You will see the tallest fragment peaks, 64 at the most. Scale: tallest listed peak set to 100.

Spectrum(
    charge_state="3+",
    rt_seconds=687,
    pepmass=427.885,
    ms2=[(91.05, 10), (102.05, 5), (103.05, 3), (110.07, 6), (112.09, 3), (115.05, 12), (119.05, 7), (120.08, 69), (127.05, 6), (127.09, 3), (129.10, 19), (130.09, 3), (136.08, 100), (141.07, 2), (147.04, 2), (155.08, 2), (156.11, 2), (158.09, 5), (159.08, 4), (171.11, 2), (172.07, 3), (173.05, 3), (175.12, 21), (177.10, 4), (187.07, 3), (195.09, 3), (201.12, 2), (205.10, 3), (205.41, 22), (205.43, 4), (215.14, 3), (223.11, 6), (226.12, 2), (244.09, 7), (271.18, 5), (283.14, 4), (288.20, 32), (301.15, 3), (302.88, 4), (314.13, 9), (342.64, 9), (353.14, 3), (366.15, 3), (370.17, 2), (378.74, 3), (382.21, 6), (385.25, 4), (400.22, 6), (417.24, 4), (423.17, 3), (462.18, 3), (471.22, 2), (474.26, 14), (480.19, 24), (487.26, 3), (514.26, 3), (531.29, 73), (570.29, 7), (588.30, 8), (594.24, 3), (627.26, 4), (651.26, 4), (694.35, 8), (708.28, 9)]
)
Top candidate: GDKVTSYGGELR
Conf.: high
Modifications: none; Intensity explained: 55%; Backbone bonds with an ion: 9 of 11; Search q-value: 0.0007; From protein: Basement membrane-specific heparan sulfate proteoglycan core protein (Hspg2, Q05793); Precursor neutral mass: 1280.633 Da
Assigned peaks:
m/z 102.05: E immonium
m/z 112.09: R-NH3 immonium
m/z 115.05: int(GG)
m/z 136.08: Y immonium
m/z 158.09: y1-NH3
m/z 159.08: int(GE-CO)
m/z 173.05: b2
m/z 175.12: y1
m/z 187.07: int(GE)
m/z 201.12: int(VT)
m/z 244.09: int(GGE)
m/z 271.18: y2-NH3
m/z 283.14: b3-H2O
m/z 288.20: y2
m/z 301.15: b3
m/z 382.21: b4-H2O
m/z 400.22: b4
m/z 417.24: y3
m/z 474.26: y4
m/z 514.26: y5-NH3
m/z 531.29: y5
m/z 570.29: b6-H2O
m/z 588.30: b6
m/z 694.35: y6

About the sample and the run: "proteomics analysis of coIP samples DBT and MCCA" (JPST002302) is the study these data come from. Source species: Mus musculus. Sample conditions: genotype: wild type; treatment: IgG control pull-down. Digestion: trypsin. The instrument in this experiment was Q Exactive; ions were fragmented by HCD.